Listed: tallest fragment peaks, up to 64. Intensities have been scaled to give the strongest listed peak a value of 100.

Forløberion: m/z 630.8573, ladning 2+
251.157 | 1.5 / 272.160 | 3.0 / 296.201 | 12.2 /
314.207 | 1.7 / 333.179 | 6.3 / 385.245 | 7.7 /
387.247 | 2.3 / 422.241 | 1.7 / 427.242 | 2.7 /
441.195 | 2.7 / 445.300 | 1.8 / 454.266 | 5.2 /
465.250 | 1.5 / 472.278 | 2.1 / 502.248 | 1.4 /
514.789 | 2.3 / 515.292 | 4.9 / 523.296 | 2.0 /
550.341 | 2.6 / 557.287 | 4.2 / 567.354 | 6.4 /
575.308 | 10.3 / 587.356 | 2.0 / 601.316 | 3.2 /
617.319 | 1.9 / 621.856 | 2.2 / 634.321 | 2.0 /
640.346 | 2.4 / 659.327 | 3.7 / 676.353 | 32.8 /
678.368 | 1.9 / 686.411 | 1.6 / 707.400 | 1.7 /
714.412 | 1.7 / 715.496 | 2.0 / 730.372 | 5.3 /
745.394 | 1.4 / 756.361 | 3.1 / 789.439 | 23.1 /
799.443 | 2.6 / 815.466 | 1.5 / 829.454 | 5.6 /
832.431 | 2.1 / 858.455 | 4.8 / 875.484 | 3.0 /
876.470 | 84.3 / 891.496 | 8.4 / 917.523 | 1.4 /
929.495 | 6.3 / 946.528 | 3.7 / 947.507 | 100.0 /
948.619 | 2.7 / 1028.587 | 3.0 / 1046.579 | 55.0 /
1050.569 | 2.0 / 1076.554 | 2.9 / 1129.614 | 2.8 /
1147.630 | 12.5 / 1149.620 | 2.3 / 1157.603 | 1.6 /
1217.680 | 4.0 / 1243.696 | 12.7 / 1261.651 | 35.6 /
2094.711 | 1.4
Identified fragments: y9+ at 947.51, y8+ at 876.47, y10+ at 1046.58, y6+ at 676.35, y7+ at 789.44, y11+ at 1147.63, b3-H2O+ at 296.20, y5+ at 575.31, b4+ at 385.25, b6-H2O+ at 567.35, y9-H2O+ at 929.50, y3+ at 333.18, b5-H2O+ at 454.27, y8-H2O+ at 858.46, y6-NH3+ at 659.33, int TVA at 272.16, y11-H2O+ at 1129.61, y10-H2O++ at 514.79, precursor-H2O++ at 621.86, b5+ at 472.28, b3+ at 314.21, b7+ at 686.41, y9-H2O++ at 465.25
Sequences that fit:
  LTVASLTELN[Deamidated]AK | high, 95%
Mods: deamidation on N10; Elemental formula: C55H97N13O20; Precursor mass error: +2.2 ppm; Bonds covered: 8 of 11; Observed mass: 1259.700 Da; Stretches of unproven order: E8-L9, N10-K12

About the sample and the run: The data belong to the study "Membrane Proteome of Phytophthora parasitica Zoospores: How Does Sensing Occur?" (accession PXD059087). Sample origin: Phytophthora nicotianae. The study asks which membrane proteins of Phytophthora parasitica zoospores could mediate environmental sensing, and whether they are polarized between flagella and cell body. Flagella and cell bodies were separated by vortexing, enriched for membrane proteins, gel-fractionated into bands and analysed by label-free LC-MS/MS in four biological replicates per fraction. Experimental condition: material: zoospore flagella membrane fraction; time: zoospore stage; medium: V8 liquid medium, then 2% water agar for 7 days, zoospores released in water; extract: membrane-enriched (Mem-PER), SDS-PAGE gel band in-gel tryptic digest. The peptides result from digestion with trypsin. Measured on timsTOF Pro.